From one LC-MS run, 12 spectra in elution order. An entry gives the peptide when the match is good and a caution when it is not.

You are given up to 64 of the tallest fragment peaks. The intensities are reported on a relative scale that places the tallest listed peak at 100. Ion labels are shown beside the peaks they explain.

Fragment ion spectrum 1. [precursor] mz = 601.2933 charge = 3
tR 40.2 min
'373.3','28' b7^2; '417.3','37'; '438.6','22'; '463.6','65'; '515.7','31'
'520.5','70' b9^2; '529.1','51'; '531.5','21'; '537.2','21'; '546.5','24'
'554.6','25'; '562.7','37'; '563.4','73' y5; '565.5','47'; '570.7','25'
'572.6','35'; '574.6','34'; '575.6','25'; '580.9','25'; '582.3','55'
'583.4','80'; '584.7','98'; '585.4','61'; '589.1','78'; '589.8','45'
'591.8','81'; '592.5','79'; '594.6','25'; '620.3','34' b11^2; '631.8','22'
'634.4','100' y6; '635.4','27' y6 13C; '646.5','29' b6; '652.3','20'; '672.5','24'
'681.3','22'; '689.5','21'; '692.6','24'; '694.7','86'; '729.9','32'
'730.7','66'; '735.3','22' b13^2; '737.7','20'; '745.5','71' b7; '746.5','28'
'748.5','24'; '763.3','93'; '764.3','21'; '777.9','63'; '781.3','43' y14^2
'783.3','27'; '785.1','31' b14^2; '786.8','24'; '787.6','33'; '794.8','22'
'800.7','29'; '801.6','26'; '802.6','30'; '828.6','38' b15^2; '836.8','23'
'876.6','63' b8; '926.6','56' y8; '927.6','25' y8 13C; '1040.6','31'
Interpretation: KLPSGYVMYEAN[+0.9840]DVSK
Posterior probability: 95%
Next best: none found
Molecular formula: C80H124N18O27S
Matched intensity: 27%
Residues the ladder does not order: K1-L2, P3-Y6, N12-D13

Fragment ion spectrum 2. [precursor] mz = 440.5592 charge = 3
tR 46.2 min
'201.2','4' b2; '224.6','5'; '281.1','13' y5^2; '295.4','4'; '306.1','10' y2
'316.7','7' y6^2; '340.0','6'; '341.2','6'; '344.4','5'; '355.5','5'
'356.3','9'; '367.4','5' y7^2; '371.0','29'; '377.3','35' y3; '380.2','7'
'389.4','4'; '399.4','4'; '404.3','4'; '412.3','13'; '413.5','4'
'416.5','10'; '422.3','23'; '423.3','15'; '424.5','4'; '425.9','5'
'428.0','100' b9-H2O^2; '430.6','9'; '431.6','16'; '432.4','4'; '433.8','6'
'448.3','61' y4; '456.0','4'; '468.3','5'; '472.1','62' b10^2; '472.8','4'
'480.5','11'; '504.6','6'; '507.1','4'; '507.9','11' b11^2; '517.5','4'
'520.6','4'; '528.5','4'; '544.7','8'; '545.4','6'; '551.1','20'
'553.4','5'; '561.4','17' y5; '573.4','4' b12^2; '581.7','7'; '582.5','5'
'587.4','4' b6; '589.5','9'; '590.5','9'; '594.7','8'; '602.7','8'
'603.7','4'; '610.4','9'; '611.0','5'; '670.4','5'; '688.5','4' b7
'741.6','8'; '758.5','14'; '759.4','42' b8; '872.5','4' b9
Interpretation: LSAN[+0.9840]EATAIAAMR
Posterior probability: 95%
Next best: none found
Molecular formula: C54H94N16O20S
Matched intensity: 51%
Residues the ladder does not order: L1-S2, A3-A6

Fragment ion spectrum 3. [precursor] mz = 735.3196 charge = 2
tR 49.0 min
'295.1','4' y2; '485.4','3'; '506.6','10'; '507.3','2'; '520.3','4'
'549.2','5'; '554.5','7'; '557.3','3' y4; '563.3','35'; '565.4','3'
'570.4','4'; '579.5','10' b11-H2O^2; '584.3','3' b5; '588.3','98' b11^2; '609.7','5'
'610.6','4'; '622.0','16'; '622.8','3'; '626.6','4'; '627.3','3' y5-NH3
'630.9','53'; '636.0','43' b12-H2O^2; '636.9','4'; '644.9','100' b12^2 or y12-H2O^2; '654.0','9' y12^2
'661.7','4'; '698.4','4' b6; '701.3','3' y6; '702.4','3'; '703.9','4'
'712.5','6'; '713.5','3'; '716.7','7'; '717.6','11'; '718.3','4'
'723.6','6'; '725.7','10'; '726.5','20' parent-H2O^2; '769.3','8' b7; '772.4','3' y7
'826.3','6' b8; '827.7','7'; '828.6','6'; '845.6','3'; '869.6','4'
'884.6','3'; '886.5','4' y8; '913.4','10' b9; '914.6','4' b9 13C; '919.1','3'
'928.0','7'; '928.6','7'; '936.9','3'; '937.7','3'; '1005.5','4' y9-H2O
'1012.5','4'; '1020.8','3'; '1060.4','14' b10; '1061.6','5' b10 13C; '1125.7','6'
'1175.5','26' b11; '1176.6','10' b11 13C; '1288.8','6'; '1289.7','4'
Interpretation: YPGEHNAGSFDLY
Posterior probability: 99%
Next best: none found
Molecular formula: C67H88N16O22
Matched intensity: 58%
Residues the ladder does not order: P2-H5, L12-Y13

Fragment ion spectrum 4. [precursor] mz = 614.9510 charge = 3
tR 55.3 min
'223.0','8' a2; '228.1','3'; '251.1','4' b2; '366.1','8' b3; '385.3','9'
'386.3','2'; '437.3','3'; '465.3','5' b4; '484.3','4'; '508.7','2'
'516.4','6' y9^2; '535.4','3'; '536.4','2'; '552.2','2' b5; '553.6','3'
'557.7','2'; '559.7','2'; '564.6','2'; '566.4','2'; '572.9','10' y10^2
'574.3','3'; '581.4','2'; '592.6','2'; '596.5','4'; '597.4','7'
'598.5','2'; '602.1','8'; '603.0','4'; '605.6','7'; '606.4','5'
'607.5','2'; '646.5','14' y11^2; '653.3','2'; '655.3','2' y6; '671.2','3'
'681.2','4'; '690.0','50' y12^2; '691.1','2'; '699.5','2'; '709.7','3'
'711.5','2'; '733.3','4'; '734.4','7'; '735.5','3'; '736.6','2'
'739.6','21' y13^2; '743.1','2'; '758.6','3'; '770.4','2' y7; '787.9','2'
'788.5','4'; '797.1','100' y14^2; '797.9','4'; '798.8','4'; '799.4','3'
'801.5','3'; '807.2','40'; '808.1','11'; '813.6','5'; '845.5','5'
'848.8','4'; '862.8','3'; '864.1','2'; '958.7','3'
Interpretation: SYDVSFINFN[+0.9840]GTNAHR
Posterior probability: 90%
Next best: SYDVSFIN[+0.9840]FNGTNAHR (5%)
These differ only in where the modification sits.
Molecular formula: C81H115N23O27
Matched intensity: 52%
Residues the ladder does not order: S1-Y2, N8-F9, G11-R16

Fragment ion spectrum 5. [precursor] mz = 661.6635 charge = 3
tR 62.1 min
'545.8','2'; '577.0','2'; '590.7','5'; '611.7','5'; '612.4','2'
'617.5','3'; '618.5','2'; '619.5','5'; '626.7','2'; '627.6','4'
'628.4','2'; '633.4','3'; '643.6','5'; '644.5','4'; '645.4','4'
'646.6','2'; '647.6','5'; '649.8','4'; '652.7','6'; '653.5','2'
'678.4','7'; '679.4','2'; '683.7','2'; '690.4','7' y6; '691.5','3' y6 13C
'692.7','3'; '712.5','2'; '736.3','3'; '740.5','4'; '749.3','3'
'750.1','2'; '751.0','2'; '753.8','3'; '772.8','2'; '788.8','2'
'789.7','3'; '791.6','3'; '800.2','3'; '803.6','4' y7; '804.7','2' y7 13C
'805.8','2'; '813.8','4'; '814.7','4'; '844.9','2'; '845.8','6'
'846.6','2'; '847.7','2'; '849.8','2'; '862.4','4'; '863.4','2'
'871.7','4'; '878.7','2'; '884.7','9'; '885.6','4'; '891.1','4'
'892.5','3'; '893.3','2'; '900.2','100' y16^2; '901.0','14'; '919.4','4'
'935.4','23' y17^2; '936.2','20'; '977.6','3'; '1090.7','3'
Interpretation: IAGDELEHQ[+0.9840]GELADMIIK
Posterior probability: 95%
Next best: none found
Molecular formula: C85H139N21O31S
Matched intensity: 39%
Residues the ladder does not order: G3-E11, A13-K18

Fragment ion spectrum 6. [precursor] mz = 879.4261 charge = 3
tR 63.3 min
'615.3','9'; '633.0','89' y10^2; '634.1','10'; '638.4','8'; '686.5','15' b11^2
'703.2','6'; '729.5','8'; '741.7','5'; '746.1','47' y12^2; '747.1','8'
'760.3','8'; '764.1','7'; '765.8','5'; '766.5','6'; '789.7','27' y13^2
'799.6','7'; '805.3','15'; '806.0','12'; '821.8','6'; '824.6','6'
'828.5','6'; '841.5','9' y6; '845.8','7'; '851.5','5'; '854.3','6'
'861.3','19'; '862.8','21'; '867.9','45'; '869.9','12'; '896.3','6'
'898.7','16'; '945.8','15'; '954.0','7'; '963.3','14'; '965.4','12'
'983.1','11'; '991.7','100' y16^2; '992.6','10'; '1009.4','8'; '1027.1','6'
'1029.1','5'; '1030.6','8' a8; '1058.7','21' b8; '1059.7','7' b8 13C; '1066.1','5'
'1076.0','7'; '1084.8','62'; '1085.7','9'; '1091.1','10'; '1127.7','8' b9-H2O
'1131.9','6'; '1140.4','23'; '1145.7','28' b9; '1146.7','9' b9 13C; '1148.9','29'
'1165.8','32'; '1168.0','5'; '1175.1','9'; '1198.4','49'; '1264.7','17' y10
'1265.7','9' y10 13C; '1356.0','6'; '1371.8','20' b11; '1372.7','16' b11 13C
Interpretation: FLQQHQYLSPEPPNDFAYWVR via the M+1 peak
Posterior probability: 35%
Next best: FLQQHQYLSPEPPN[+0.9840]DFAYWVR (5%)

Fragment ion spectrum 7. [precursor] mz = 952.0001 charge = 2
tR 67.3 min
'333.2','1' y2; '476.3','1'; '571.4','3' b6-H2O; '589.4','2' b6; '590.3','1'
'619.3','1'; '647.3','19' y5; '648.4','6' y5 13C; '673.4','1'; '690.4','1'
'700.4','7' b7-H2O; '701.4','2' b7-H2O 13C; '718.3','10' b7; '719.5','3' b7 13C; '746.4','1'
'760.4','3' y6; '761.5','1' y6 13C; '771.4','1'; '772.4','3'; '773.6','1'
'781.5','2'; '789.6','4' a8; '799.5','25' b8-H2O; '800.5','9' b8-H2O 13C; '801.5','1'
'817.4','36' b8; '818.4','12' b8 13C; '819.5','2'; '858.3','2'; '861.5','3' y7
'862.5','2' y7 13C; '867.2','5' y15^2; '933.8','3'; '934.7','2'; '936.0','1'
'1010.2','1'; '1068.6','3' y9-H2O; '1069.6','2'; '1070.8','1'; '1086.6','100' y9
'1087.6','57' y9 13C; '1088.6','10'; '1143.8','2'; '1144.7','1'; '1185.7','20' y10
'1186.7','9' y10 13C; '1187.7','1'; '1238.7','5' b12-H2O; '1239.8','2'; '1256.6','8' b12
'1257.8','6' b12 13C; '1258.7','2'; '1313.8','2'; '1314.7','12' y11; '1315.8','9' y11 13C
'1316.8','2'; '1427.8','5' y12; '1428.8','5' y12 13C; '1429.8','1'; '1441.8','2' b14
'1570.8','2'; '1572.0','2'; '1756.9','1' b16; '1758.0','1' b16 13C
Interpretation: VATGFLEVPQTIGQEWK
Posterior probability: 99%
Next best: none found
Molecular formula: C88H135N21O26
Matched intensity: 88%
Residues the ladder does not order: V1-A2, T3-F5, P9-Q10, G13-Q14

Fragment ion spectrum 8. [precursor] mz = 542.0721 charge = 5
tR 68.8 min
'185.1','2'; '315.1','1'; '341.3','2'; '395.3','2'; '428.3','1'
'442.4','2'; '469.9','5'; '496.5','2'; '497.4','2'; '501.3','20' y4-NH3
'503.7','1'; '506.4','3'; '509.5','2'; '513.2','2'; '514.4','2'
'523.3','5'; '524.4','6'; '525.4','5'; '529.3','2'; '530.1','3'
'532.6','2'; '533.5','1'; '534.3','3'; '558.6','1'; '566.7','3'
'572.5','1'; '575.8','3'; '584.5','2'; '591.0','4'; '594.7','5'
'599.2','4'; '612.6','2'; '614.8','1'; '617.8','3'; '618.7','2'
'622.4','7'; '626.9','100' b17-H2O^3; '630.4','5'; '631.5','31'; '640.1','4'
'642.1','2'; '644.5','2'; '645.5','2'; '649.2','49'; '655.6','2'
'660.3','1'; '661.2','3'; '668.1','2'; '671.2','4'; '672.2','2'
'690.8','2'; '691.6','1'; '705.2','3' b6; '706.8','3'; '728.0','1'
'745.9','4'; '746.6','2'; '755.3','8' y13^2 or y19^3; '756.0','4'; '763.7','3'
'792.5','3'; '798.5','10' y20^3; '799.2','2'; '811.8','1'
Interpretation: LAEEFDLHKIEAELEGAEYNKEK via the M+1 peak
Posterior probability: 99%
Next best: none found
Molecular formula: C120H185N29O42
Matched intensity: 38%
Residues the ladder does not order: L1-E3, E4-D6, L7-K23

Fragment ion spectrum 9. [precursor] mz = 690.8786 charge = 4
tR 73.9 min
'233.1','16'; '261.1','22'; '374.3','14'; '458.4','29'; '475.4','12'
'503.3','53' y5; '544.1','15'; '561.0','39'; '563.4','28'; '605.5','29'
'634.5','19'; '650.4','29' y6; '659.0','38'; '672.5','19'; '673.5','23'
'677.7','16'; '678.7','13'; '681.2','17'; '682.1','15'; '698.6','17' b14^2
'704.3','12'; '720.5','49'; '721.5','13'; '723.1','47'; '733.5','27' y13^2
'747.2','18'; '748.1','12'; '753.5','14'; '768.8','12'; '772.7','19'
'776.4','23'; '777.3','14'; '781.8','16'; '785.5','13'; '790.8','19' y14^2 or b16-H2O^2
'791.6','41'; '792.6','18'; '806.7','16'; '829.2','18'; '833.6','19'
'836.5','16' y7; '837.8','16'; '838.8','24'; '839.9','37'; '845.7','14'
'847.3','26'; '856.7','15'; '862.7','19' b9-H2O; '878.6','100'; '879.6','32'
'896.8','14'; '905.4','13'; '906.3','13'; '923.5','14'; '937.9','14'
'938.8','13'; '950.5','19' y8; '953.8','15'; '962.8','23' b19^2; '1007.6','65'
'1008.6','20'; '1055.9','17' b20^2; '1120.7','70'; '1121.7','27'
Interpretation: ILVLSASPVKDGNTTTLVNWFAEGAR via the M+1 peak
Posterior probability: 50%
Next best: ILVLSASPVKDGN[+0.9840]TTTLVNWFAEGAR (5%)
The 1 Da shift has two readings: isotope or deamidation.

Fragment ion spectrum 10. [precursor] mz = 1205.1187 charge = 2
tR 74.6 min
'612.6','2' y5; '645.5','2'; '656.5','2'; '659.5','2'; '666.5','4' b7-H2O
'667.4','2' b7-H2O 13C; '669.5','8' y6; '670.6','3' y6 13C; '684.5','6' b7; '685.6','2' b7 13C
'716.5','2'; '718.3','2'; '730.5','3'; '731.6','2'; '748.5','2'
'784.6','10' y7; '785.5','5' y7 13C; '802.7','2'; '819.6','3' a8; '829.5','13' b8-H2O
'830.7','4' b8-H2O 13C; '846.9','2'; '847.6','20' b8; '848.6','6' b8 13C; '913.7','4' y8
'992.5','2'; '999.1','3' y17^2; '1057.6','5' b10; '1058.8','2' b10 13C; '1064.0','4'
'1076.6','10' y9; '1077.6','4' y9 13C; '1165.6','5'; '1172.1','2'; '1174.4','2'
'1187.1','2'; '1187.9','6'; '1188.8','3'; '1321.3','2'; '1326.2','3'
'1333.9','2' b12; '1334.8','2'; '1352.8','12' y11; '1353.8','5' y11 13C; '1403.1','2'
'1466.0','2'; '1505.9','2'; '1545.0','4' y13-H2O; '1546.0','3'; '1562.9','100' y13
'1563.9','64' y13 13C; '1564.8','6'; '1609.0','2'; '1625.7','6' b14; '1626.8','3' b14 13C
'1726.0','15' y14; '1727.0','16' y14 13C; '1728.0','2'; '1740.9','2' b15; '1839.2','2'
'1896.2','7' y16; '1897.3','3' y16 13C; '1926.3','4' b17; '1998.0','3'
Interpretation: LAVETGLYPIFEYEN[+0.9840]GQLVPR
Posterior probability: 98%
Next best: none found
Molecular formula: C112H169N25O34
Matched intensity: 83%
Residues the ladder does not order: L1-E4, G6-L7, P9-I10, F11-E12, L18-R21

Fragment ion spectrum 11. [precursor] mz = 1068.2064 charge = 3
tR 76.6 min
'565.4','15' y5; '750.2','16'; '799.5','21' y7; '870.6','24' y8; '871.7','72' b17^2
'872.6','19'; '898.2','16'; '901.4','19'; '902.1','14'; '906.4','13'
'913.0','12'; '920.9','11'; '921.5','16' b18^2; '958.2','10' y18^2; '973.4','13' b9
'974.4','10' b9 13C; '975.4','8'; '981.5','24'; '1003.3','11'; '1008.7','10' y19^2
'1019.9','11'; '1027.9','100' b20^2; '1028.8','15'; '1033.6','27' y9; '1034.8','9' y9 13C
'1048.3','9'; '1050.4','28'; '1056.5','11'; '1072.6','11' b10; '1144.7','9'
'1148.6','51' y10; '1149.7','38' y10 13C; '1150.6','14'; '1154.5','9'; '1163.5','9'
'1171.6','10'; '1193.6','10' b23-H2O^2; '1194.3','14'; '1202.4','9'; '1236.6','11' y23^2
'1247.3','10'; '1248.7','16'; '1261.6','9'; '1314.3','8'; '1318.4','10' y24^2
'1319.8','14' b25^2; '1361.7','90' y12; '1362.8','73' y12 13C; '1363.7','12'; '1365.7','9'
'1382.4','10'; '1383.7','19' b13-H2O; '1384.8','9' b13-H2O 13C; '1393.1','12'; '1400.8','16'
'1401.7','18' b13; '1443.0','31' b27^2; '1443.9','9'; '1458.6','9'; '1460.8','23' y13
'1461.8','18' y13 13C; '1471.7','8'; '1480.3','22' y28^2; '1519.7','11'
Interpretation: DQPGGLYEIVN[+0.9840]TLGGNLVNVDYAYAFVTAK
Posterior probability: 90%
Next best: none found
Molecular formula: C146H220N34O47
Matched intensity: 63%
Residues the ladder does not order: D1-Q2, P3-L6, E8-I9, G14-L17, N19-V20, Y24-A25, F26-V27, T28-K30

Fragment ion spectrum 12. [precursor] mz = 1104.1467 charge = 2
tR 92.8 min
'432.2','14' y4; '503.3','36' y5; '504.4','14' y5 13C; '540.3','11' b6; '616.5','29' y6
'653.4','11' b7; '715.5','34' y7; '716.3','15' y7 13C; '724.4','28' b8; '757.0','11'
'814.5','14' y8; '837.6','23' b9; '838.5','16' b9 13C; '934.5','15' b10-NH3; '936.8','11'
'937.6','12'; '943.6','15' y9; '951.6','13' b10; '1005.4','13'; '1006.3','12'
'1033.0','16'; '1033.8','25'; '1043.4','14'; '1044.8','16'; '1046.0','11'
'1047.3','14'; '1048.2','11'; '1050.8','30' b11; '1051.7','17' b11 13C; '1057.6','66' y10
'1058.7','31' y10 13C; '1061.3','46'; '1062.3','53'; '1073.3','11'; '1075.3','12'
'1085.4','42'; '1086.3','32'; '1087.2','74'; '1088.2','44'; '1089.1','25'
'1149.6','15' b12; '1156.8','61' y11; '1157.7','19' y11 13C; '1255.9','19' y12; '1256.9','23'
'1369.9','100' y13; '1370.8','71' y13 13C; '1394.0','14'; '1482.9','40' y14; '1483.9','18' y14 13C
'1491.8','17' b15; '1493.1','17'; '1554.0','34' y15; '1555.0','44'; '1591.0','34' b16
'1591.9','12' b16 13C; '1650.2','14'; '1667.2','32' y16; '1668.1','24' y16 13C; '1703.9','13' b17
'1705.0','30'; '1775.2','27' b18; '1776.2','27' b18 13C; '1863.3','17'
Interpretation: ALGAQVIALNVVNEVVIASAVR via the M+1 peak
Posterior probability: 90%
Next best: none found
Molecular formula: C98H172N28O29
Matched intensity: 60%
Residues the ladder does not order: A1-V6, S19-R22

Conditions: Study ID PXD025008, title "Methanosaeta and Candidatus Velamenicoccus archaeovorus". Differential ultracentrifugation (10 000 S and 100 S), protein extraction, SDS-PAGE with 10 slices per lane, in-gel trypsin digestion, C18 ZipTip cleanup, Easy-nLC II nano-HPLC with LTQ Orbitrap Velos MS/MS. The sample: run type: fraction series; organism: Methanosaeta and Candidatus Velamenicoccus archaeovorus (enrichment culture); material: cells; medium: methanogenic medium with limonene as carbon source; fraction: gel slice 10. Proteolytic enzyme: trypsin. The fragmentation method was CID, and the measurements were made on LTQ Orbitrap Velos. Expect fragment mass errors of up to 0.5 m/z.